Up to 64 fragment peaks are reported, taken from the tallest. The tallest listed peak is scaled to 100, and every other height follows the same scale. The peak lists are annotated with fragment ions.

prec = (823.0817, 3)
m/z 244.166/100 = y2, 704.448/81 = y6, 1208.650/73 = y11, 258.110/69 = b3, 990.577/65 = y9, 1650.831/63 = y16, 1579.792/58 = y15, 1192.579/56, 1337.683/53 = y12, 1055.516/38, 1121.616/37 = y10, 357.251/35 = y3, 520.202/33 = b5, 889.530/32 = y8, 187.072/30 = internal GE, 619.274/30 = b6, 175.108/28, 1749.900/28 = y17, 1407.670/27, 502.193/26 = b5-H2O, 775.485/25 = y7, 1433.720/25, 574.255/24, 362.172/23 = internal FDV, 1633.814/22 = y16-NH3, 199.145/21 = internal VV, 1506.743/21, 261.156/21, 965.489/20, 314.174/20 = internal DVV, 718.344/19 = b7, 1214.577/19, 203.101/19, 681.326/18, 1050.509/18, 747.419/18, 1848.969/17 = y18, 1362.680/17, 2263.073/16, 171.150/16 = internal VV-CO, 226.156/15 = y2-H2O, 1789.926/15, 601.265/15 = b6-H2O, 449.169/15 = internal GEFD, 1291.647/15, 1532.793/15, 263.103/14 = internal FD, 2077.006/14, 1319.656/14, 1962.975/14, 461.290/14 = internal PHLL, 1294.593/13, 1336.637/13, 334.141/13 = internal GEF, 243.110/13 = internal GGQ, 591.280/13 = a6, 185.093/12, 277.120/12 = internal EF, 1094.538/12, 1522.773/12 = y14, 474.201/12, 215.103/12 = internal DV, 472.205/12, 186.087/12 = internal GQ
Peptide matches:
#1 AGEFDVVVAGGQESMTNAPHLLPK [0.99]
Modified residues: none
Calculated mass: 2466.2213 Da
Matched intensity: 68%
Source protein: Probable acetyl-CoA acetyltransferase (SRIMR7_12435, A0ABY3Z019)

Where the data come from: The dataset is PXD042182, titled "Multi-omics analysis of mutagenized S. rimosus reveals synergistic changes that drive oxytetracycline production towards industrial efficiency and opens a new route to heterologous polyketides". The sample was prepared from Streptomyces rimosus subsp. rimosus. Recorded for this sample: material: cells. For digestion, trypsin was used. Instrument | Q Exactive HF. Note that fragments of known charge are reported as if singly charged.